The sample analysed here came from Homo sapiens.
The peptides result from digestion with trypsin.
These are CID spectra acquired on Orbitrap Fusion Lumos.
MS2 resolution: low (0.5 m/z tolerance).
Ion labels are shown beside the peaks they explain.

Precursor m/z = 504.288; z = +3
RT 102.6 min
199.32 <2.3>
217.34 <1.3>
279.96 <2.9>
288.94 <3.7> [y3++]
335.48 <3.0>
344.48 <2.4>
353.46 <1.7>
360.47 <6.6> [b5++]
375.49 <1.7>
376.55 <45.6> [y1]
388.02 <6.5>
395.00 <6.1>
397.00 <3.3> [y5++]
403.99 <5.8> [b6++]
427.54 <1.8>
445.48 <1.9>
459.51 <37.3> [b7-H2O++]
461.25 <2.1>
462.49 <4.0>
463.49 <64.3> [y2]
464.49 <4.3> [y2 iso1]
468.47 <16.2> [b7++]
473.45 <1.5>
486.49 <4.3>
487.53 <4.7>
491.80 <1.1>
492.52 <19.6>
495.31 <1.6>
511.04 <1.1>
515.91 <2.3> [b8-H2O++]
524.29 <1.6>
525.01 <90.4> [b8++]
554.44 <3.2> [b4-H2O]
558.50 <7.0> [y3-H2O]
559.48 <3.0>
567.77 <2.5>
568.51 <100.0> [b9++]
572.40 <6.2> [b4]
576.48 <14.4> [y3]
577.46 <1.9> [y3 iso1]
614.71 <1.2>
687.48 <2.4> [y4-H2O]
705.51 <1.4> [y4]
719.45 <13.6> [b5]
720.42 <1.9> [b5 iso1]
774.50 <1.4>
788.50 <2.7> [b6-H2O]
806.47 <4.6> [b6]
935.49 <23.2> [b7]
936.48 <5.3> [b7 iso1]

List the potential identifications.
{"(tmt)-AAEAFSELSK(tmt)": "99%"}

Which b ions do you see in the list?
b4, b5, b6, b7, b8 and b9.

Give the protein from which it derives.
Epidermal growth factor receptor kinase substrate 8 (EPS8, Q12929), residues 290 to 299.